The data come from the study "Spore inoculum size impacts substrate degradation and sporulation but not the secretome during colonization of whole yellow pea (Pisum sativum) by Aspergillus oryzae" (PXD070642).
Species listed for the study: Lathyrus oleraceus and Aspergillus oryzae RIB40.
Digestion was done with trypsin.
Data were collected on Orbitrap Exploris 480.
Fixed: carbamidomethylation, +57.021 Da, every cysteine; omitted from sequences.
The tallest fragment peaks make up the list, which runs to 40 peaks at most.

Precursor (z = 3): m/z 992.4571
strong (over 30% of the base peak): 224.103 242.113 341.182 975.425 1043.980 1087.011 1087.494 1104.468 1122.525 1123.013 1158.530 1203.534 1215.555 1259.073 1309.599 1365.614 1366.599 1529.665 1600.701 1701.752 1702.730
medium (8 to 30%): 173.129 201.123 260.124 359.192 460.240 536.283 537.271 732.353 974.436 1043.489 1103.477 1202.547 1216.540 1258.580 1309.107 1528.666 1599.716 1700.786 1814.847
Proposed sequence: ASTVTSNAASGGSALTAYYVEHDADFQNK
ID confidence: 0.99
Molecular formula: C127H191N35O48
Mass error: -2.9 ppm
Precursor neutral mass: 2974.349 Da
Residues the ladder does not order: A1-T3, S6-A8, G11-L15, H22-D25, F26-K29
Annotation:
b3-H2O+: 242.113
b3+: 260.124
b4-H2O+: 341.182
b4+: 359.192
b5+: 460.240
y4+: 536.283
b8+: 732.353
y8+: 974.436
y19++: 1043.489
y20++: 1087.011
y9+: 1103.477
y21++: 1122.525
y10+: 1202.547
y24++: 1258.580
y24++ 13C: 1259.073
y25++: 1309.107
y11+: 1365.614
y12+: 1528.666
y12+ 13C: 1529.665
y13+: 1599.716
y14+: 1700.786